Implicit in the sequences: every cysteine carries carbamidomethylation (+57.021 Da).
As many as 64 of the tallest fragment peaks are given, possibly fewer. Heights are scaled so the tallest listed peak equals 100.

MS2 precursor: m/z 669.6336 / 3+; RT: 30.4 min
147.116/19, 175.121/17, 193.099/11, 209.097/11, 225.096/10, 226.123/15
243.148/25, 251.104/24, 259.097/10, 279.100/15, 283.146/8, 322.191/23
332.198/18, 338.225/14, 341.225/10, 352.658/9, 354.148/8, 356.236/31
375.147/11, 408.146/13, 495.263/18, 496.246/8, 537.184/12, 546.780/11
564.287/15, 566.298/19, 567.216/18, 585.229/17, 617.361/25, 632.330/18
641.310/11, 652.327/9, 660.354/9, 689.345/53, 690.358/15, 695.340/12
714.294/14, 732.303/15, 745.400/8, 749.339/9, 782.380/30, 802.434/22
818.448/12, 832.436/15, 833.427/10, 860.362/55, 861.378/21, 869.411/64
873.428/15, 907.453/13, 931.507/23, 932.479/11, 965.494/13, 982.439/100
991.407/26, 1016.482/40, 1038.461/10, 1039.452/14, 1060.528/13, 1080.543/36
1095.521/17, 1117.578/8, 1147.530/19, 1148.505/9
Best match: SHEGSSFQMFSSEAYGQK, 0.99
Theoretical neutral mass: 2005.8476 Da; Error: +15.6 ppm; Intensity explained: 33%; Cleavages seen: 13 of 17; Protein: Melanotransferrin (MELTF, P08582); Protein positions: 304-321; Taxon: Homo sapiens; Peptide ends: one end was not made by the enzyme; Residues the ladder does not order: S1-H2, G4-S6, G16-Q17
Peaks accounted for: 147.116 is y1 | 225.096 is b2 | 332.198 is y3 | 354.148 is b3 | 495.263 is y4 | 566.298 is y5 | 567.216 is b6-H2O | 585.229 is b6 | 695.340 is y6 | 714.294 is b7-H2O | 732.303 is b7 | 782.380 is y7 | 860.362 is b8 | 869.411 is y8 | 991.407 is b9 | 1016.482 is y9 | 1147.530 is y10

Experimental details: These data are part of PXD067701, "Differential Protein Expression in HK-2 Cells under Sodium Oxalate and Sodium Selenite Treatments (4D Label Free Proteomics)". The sample derives from Homo sapiens. Sample details: strain: HK-2; material: cells. Proteolysis: trypsin. Spectra were recorded on Q Exactive using HCD fragmentation.